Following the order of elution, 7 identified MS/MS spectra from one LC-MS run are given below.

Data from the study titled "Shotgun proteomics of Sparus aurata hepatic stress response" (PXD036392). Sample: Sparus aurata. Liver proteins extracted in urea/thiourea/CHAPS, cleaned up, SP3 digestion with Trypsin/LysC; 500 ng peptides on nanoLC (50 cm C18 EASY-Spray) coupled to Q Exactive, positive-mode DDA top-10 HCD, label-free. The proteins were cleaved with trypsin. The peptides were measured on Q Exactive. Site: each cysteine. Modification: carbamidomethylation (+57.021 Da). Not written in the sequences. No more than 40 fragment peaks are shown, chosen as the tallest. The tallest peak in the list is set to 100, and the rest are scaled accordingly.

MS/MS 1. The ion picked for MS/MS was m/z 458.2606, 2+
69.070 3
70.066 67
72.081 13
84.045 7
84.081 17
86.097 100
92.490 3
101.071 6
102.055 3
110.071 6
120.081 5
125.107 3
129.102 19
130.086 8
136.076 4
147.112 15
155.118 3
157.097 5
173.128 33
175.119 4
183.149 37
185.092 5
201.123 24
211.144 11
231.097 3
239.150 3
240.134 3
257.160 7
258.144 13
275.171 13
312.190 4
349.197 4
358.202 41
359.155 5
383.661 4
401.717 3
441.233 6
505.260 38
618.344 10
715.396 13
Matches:
* ISPITEQK (0.99)
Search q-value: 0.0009
Source protein: Glycogen debranching enzyme (AGL, A0A671UFB2)
Assignments:
70.066	imm. P
84.045	imm. E-18
84.081	imm. K-17
86.097	imm. L/I
101.071	imm. Q
102.055	imm. E
129.102	y1-18
130.086	y1-17
147.112	y1
157.097	int(SP-28)
173.128	a2
183.149	int(PI-28)
185.092	int(SP)
201.123	b2
211.144	int(PI)
231.097	int(TE)
257.160	y2-18
258.144	y2-17
275.171	y2
312.190	int(PIT)
349.197	y6-18^2+
358.202	y6^2+
359.155	int(TEQ)
401.717	y7^2+
441.233	int(PITE)
505.260	y4
618.344	y5
715.396	y6

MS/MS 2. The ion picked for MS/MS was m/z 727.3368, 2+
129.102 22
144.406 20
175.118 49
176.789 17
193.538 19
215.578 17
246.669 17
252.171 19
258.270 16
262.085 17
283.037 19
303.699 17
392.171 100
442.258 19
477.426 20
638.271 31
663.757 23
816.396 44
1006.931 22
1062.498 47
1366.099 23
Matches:
* CTGYRPIVDGCR (0.90)
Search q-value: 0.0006
Source protein: Xanthine dehydrogenase/oxidase (LOC115577014, A0A671YSL1)
Assignments:
175.118	y1
262.085	b2
392.171	y3
638.271	b5
816.396	y7
1062.498	b9

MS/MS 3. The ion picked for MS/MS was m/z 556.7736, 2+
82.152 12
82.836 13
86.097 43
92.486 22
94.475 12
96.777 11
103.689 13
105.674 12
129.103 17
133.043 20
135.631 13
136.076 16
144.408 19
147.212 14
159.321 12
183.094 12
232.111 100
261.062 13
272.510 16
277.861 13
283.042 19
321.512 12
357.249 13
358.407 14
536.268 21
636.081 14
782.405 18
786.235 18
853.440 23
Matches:
* CVAFVSTGGSK (0.90)
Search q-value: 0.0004
Source protein: 6-phosphogluconolactonase (PGLS, A0A671XR35)
Assignments:
129.103	y1-18
133.043	a1
232.111	a2
536.268	y6
782.405	y8
853.440	y9

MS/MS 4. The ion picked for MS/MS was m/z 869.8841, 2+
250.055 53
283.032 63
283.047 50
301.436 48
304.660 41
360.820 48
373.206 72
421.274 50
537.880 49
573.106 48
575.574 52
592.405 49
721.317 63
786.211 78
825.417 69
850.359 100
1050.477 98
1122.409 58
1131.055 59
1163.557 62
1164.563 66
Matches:
* AGGTCELTVETCSPEK (0.90)
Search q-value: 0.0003
Source protein: CD59 glycoprotein-like (ly97.3, A0A671XKD6)
Assignments:
373.206	y3
721.317	y6
850.359	y7
1050.477	y9
1163.557	y10
1164.563	y10 13C

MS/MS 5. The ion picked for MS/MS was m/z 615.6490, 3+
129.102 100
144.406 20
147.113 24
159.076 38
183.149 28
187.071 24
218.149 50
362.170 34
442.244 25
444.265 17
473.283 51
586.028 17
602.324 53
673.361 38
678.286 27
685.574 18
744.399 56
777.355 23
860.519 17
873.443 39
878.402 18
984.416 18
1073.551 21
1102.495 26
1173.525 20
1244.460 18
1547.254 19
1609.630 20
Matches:
* KVDFVAGLHTVCGAGDAK (0.90)
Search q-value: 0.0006
Source protein: Homogentisate 1,2-dioxygenase (HGD, A0A671WHY1)
Assignments:
129.102	y1-18
147.113	y1
218.149	y2
678.286	y7
777.355	y8
878.402	y9
Probable second peptide in the scan: DATDDRVTVEAAEAVQR/3 at m/z 615.97, with b2 187.071, y4 473.283, y5 602.324, y6 673.361, y7 744.399, y8 873.443, y10 1073.551, b10 1102.495

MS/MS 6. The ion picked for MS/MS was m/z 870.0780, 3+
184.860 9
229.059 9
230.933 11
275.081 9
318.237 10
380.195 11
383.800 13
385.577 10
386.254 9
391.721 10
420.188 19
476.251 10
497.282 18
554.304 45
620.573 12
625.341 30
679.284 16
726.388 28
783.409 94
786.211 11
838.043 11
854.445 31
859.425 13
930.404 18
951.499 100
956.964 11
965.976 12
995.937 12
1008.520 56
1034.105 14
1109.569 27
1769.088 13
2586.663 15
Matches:
* GFTGMQGPPGPAGASGETGPAGTAGPAGPR (0.90)
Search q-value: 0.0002
Source protein: Collagen, type I, alpha 1a (col1a1a, A0A671YMN4)
Assignments:
380.195	int(QGPP)
476.251	y11^2+
497.282	y5
554.304	y6
625.341	y7
679.284	b7
726.388	y8
783.409	y9
854.445	y10
930.404	b10
951.499	y11
956.964	y23-17^2+
1008.520	y12
1109.569	y13

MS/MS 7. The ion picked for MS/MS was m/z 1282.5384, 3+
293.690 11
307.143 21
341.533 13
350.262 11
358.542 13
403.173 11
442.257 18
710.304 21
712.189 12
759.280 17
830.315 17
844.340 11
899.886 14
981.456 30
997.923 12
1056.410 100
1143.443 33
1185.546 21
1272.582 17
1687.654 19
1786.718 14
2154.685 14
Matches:
* AGQGHCVTGLGFSGGSSAGQGGEVDDNSLSPEACYECK (0.90)
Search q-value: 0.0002
Source protein: Fibrillin-1 (FBN1, A0A671W1T8)
Assignments:
307.143	y2
710.304	b7
759.280	y5
830.315	y6
981.456	b10
1056.410	y8
1143.443	y9
1185.546	b12
1272.582	b13
1687.654	y14
1786.718	y15